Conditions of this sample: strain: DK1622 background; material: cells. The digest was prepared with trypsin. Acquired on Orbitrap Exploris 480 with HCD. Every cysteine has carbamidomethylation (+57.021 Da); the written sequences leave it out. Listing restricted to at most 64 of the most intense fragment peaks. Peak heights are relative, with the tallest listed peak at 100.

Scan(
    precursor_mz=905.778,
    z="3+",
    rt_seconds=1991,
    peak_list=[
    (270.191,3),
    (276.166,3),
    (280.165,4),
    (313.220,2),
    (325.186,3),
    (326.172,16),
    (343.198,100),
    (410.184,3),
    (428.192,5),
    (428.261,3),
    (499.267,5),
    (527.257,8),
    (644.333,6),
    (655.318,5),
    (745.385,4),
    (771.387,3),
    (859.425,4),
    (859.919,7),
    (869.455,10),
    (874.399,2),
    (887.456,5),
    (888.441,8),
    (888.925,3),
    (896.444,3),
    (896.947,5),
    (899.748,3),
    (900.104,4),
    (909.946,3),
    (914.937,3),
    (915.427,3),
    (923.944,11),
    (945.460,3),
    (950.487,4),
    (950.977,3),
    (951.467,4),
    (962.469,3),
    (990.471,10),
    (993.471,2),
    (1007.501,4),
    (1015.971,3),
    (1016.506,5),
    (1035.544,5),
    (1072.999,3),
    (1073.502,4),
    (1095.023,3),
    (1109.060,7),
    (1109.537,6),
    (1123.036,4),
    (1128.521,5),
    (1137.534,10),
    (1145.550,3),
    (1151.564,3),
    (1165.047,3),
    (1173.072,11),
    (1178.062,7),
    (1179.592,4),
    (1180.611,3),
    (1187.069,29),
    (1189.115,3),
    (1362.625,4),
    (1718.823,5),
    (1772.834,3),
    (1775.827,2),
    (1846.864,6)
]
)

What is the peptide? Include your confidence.
RISATDTNMKEDWAVGAPSWGVPNL
Reliability: 0.99

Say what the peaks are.
343.198 y3 | 1187.069 b22^2 | 326.172 y3-17 | 923.944 b17^2 | 869.455 y8 | 1137.534 b21^2 | 990.471 b9 | 527.257 int(PSWGV) | 859.919 b15^2 | 1178.062 b22-18^2 | 644.333 b6 | 1846.864 b17 | 428.192 int(PSWG) | 1128.521 b21-18^2 | 1718.823 b15 | 859.425 b8 | 745.385 b7 | 900.104 p-17^3 | 1362.625 b12 | 914.937 b17-18^2 | 915.427 b17-17^2 | 1015.971 b19^2 | 962.469 a9 | 270.191 b2 | 325.186 y3-18 | 428.261 b4 | 1775.827 b16